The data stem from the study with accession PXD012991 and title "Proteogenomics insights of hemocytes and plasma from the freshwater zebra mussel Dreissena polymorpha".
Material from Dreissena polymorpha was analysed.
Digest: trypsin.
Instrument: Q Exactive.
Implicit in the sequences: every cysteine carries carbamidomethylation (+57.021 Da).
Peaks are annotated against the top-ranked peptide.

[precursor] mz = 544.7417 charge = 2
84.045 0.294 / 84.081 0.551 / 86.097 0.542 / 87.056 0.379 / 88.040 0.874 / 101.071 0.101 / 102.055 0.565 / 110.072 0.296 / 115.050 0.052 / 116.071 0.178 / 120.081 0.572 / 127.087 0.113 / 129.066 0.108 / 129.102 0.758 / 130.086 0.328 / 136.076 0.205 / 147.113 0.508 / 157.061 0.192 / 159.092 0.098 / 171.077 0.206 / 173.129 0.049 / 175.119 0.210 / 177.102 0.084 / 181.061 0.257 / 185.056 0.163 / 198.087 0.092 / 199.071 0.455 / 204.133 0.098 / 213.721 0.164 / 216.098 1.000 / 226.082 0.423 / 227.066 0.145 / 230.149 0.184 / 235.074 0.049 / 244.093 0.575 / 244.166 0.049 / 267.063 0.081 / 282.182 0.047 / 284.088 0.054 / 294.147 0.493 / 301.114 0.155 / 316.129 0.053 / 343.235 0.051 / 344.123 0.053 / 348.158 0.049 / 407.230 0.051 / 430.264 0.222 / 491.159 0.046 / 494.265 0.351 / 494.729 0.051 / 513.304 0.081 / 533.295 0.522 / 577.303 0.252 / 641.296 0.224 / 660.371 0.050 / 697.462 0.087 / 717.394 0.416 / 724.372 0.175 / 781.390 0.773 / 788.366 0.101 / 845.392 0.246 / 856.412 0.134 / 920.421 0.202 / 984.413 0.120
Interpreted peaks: imm. E-H2O = 84.045 | imm. K-NH3 = 84.081 | imm. L/I = 86.097 | a1 = 87.056 | imm. E = 102.055 | imm. F = 120.081 | y1-H2O = 129.102 | y1-NH3 = 130.086 | y1 = 147.113 | a2 = 216.098 | b2-H2O = 226.082 | b2-NH3 = 227.066 | y2-CH4SO = 230.149 | b2 = 244.093 | b3-NH3 = 284.088 | y2 = 294.147 | b3 = 301.114 | y3-CH4SO = 343.235 | M[+15.9949]SL internal = 348.158 | y3 = 407.230 | y4-CH4SO = 430.264 | y4 = 494.265 | y5-CH4SO = 577.303 | y5 = 641.296 | y6-CH4SO = 724.372 | y7-CH4SO = 781.390 | y6 = 788.366 | y7 = 845.392
Best hit: NEGFM[+15.9949]SLM[+15.9949]K
Match confidence: 99%
Share of listed intensity explained: 62%; Bond coverage: 7 of 8; From protein: ADP/ATP translocase (DPMN_023716, A0A9D4RBM8); Protein positions: 267-275; Measured neutral mass: 1087.469 Da; Order taken from the database: N1-E2